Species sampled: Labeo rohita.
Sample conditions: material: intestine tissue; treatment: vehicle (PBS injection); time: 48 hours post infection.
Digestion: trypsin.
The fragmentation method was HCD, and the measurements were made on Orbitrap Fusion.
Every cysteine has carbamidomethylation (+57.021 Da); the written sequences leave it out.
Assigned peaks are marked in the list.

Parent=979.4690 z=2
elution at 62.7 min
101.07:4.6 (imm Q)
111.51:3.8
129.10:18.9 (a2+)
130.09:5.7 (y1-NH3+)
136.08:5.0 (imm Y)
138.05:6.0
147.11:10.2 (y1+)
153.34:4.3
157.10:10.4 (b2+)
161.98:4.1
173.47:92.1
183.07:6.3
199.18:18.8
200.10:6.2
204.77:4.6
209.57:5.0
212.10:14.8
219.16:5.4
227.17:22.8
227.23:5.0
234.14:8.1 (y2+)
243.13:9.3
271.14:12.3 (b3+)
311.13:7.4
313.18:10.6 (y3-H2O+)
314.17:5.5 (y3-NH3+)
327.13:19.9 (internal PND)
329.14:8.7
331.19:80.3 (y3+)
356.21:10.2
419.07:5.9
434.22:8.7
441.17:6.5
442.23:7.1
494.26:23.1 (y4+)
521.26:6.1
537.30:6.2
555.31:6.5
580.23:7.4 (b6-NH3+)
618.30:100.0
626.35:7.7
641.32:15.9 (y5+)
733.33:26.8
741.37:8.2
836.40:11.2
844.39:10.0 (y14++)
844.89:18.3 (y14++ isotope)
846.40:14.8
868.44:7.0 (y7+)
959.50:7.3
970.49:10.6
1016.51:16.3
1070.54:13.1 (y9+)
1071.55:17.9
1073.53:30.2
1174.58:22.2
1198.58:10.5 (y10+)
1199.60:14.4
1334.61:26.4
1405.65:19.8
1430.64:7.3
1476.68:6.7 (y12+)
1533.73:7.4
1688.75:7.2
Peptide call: GVNPNDYQTTQVFYPSK
How sure: 99%
Not ruled out: -
Precursor mass error: +0.9 ppm
Explained intensity: 32%
Bond coverage: 11 of 16
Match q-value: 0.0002
Observed mass: 1956.923 Da